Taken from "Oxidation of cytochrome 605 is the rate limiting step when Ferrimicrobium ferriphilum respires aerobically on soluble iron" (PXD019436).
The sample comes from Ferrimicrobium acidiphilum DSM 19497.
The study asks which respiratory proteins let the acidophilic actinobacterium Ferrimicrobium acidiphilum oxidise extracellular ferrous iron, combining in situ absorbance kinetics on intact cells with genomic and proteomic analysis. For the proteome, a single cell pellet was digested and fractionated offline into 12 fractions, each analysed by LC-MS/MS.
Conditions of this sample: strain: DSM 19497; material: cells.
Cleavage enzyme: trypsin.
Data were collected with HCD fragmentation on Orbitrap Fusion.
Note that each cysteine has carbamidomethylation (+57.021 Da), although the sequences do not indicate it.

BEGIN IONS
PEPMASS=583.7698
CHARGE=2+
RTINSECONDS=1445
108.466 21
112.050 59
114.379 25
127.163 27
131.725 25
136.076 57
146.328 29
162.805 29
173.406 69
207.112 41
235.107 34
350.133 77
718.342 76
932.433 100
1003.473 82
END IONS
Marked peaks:
y6: 718.342
y8 +DV: 932.433
y9 +A: 1003.473
b2 +YA: 235.107
b3 +D: 350.133
a2: 207.112
Imm-Y: 136.076
Plausible peptides:
1) YADVQ[Deamidated]EIGDR | 0.80
Neutral mass: 1165.525 Da